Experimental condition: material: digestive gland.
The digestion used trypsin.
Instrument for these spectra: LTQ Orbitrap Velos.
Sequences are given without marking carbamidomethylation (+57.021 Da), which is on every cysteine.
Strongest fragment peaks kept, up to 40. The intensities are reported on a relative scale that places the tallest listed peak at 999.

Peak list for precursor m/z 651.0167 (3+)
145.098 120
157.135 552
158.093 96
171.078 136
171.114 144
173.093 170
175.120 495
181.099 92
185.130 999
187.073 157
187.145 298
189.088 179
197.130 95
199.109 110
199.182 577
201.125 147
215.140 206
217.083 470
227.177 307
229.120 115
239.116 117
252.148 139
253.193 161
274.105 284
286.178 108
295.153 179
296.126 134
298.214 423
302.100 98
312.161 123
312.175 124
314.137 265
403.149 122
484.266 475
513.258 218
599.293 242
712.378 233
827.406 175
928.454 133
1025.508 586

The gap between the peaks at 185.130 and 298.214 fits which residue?
The spacing comes out at 113.084. That corresponds to leucine or isoleucine (L/I), residue mass 113.084.

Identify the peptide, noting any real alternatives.
IAIIITDGEPTDIDATHR - 99%

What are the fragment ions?
175.120  y1+
484.266  y4+
599.293  y5+
712.378  y6+
827.406  y7+
928.454  y8+
1025.508  y9+
513.258  y9++
185.130  b2+
298.214  b3+
158.093  y1-NH3+
295.153  y2-NH3+
157.135  a2+
145.098  int(AT-CO)
171.114  int(PT-CO)
173.093  int(AT)
181.099  int(PT-H2O)
187.073  int(GE)
187.145  int(IT-CO)
189.088  int(TD-CO)
197.130  int(IT-H2O)
199.109  int(PT)
199.182  int(II-CO)
201.125  int(DI-CO)
215.140  int(IT)
217.083  int(TD)
227.177  int(II)
229.120  int(DI)
239.116  int(TH)
274.105  int(TDG)
296.126  int(PTD-H2O)
302.100  int(DGE)
314.137  int(PTD)
403.149  int(TDGE)

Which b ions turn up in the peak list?
b2 and b3.

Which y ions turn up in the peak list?
y1, y4, y5, y6, y7, y8 and y9.

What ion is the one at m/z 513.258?
At m/z 513.258 the ion is y9++, which denotes the last 9 residues (PTDIDATHR), charge 2+.